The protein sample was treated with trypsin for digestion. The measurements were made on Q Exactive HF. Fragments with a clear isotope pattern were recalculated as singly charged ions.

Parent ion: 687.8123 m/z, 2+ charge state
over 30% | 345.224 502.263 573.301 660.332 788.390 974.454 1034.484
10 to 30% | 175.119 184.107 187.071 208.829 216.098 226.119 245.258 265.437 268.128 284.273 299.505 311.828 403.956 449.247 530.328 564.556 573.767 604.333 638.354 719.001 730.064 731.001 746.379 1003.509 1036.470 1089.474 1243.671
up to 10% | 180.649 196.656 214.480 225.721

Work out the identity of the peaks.
175.119,y1+
187.071,b2+
216.098,int QS
268.128,b3-H2O+
502.263,y4+
573.301,y5+
660.332,y6+
788.390,y7+
974.454,y9+
1089.474,y10+

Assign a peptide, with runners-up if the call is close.
EGVDGEQSAPETR
How sure: 0.99